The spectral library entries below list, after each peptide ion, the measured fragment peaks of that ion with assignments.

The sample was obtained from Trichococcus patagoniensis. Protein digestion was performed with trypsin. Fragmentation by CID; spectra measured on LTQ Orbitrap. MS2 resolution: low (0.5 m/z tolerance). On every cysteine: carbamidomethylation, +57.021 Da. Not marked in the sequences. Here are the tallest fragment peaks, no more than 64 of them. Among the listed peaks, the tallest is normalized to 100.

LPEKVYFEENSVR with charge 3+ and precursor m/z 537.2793
{282.8, 3}
{284.4, 5}
{351.7, 6}
{358.4, 5}
{361.3, 4} y3
{368.2, 3}
{382.4, 3}
{420.9, 3}
{425.4, 10}
{429.4, 2}
{435.9, 2}
{439.1, 6}
{447.1, 5}
{475.5, 4}
{479.1, 5}
{489.8, 2}
{493.8, 9} y12-H2O³⁺
{494.5, 5}
{499.5, 100} y12³⁺
{501.5, 6}
{503.9, 6}
{504.6, 3}
{511.8, 3}
{514.7, 4}
{519.3, 10}
{520.2, 2}
{525.4, 13}
{526.8, 5}
{527.6, 4}
{553.0, 3}
{568.4, 6}
{576.7, 3}
{604.3, 12} y5
{608.4, 3}
{617.4, 22}
{618.2, 6}
{625.3, 3}
{636.0, 7}
{636.8, 2}
{639.3, 3}
{653.0, 27}
{653.7, 4}
{659.5, 3}
{690.9, 3}
{691.7, 9} y11-H2O²⁺ or y11-NH3²⁺
{700.2, 24} y11²⁺
{702.5, 5}
{730.5, 4} b6
{733.3, 8} y6
{740.2, 7}
{741.1, 6}
{743.3, 3}
{748.8, 72} y12²⁺
{749.6, 6}
{838.2, 9}
{839.2, 3}
{840.0, 3}
{841.6, 3}
{875.5, 3}
{877.1, 3}
{880.2, 4}
{907.2, 4}
{911.2, 2}
{957.4, 3}
ID confidence: confident

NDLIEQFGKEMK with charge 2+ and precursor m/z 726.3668
{229.9, 7} b2
{237.9, 2}
{278.2, 8} y2
{284.2, 2}
{308.0, 4}
{325.3, 7}
{326.2, 3}
{343.1, 56} b3
{344.1, 3}
{359.1, 2}
{389.2, 7}
{407.1, 9} y3
{456.0, 9} b4
{472.1, 2}
{555.4, 6}
{567.7, 2}
{585.1, 3} b5
{592.2, 14} y5
{593.3, 4} y5 isotope
{600.1, 2}
{611.7, 47} y10²⁺
{612.4, 7}
{660.4, 2}
{669.5, 9} y11²⁺
{674.5, 2}
{687.2, 2}
{696.1, 4} b6-NH3
{700.4, 3}
{704.3, 2}
{708.5, 5}
{709.5, 5}
{713.1, 5} b6
{717.3, 8} prec-H2O²⁺
{718.0, 55}
{739.3, 16} y6
{832.2, 6}
{842.5, 2}
{849.4, 4} y7-H2O
{850.4, 17} y7-NH3
{860.1, 8} b7
{867.3, 24} y7
{868.3, 5} y7 isotope
{917.0, 2}
{966.1, 3}
{978.3, 16} y8-H2O
{979.3, 4}
{996.2, 100} y8
{997.4, 20} y8 isotope
{1045.1, 6}
{1046.2, 4}
{1092.4, 2} y9-NH3
{1109.3, 52} y9
{1110.4, 11} y9 isotope
{1156.3, 6}
{1157.3, 3}
{1174.3, 34} b10
{1175.3, 6} b10 isotope
{1222.3, 4}
{1287.1, 3}
{1288.4, 3} b11-NH3
{1289.2, 2}
{1305.3, 18} b11
{1306.3, 5} b11 isotope
{1323.5, 4}
ID confidence: confident

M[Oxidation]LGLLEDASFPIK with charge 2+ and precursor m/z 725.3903
{233.0, 6} a2
{261.0, 27} b2
{317.4, 6}
{318.1, 5} b3
{357.1, 34} y3
{384.3, 5}
{422.5, 5}
{430.8, 23}
{431.5, 8}
{480.4, 20}
{486.3, 4}
{490.8, 4}
{504.3, 13} y4
{516.1, 15} a5
{526.1, 9} b5-H2O
{535.9, 7}
{537.9, 5}
{542.2, 5}
{544.1, 10} b5
{591.4, 13} y5
{607.9, 6}
{609.3, 4}
{632.3, 6}
{638.1, 7}
{644.8, 5}
{655.1, 6} b6-H2O
{657.7, 4}
{664.6, 5}
{672.7, 5}
{687.9, 7}
{690.5, 4}
{692.5, 11}
{693.4, 22}
{697.0, 6}
{701.9, 5}
{707.1, 26}
{708.2, 11}
{716.1, 10} prec-H2O²⁺
{743.3, 5}
{760.7, 10}
{777.2, 17} y7
{783.1, 6}
{788.3, 5} b7
{791.4, 13}
{795.4, 6}
{798.5, 11}
{821.8, 11}
{829.1, 9}
{841.2, 7} b8-H2O
{859.1, 17} b8
{895.4, 4}
{896.0, 10}
{906.3, 91} y8
{980.2, 8}
{1012.1, 6}
{1019.4, 100} y9
{1075.3, 10} b10-H2O
{1093.0, 27}
{1093.7, 4}
{1132.3, 28} y10
{1188.8, 20}
{1189.6, 63} y11
{1251.8, 8}
{1303.2, 20}
ID confidence: confident

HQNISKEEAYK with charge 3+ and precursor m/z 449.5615
{129.7, 12}
{136.2, 13}
{147.4, 29}
{194.0, 17}
{224.5, 13}
{233.2, 25}
{290.6, 13} b5²⁺
{346.0, 14}
{357.8, 18}
{362.2, 22}
{380.1, 21} b3
{381.1, 38} y3
{400.1, 15}
{410.3, 28} b7-H2O²⁺
{419.8, 18}
{420.8, 16}
{426.1, 15}
{427.5, 35} y7²⁺
{431.0, 25}
{432.1, 62}
{432.9, 44}
{438.0, 95}
{440.0, 24}
{443.7, 15} prec-H2O³⁺
{466.2, 14}
{468.9, 15}
{483.9, 35} b8²⁺
{486.1, 40}
{493.2, 67} b4
{494.1, 24} b4 isotope
{500.7, 32}
{509.8, 37}
{510.5, 14}
{515.9, 17}
{519.9, 17}
{536.7, 16}
{541.5, 42} y9²⁺
{542.7, 15}
{549.2, 13}
{555.4, 25}
{561.7, 20}
{562.5, 24}
{565.6, 31}
{578.2, 25}
{579.3, 23}
{580.2, 72} b5
{586.9, 50}
{587.9, 21}
{592.0, 28}
{592.7, 18}
{593.5, 13}
{596.5, 100}
{597.4, 51}
{600.9, 34} b10²⁺
{605.3, 27} y10²⁺
{606.0, 26}
{609.7, 58}
{621.5, 33}
{639.3, 62} y5
{640.3, 20} y5 isotope
{708.3, 39} b6
{767.3, 66} y6
{818.9, 13}
{820.4, 22}
ID confidence: confident